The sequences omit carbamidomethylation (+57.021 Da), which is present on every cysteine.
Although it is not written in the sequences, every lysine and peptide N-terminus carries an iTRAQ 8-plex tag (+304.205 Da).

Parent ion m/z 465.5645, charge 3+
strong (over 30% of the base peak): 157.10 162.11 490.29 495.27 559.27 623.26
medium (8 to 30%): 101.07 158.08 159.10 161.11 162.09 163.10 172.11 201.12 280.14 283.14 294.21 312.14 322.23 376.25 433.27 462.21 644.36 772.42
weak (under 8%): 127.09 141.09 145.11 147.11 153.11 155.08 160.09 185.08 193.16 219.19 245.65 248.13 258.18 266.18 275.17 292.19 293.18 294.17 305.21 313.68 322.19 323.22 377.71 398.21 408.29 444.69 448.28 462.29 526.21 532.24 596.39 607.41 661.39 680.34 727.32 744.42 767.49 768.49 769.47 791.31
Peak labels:
m/z 101.07: Imm-Q
m/z 280.14: y5-CH4SO 2+
m/z 283.14: internal-PGQ
m/z 305.21: tag ion
m/z 312.14: y5 2+
m/z 376.25: b1
m/z 433.27: b2
m/z 444.69: y8-NH3 2+
m/z 462.21: y4-CH4SO
m/z 462.29: a3
m/z 490.29: b3
m/z 526.21: y4
m/z 559.27: y5-CH4SO
m/z 623.26: y5
m/z 644.36: b5
m/z 772.42: b6
m/z 791.31: y7-NH3
Top hit: AGGPGQPGM[Oxidation]M[Oxidation]R [0.99]
Modified residues: oxidation on M9 and oxidation on M10
Calculated mass: 1393.6749 Da
Precursor error: -2.3 ppm
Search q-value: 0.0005
Source protein: Polyadenylate-binding protein (PHATRDRAFT_23959, B7GDQ3)
Location: 421-431
Taxon: Phaeodactylum tricornutum
Observed mass: 1393.672 Da

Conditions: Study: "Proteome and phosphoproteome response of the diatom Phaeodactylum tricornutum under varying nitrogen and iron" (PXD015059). The sample analysed here came from Phaeodactylum tricornutum. The proteins had been digested by trypsin. Acquired on LTQ Orbitrap Velos.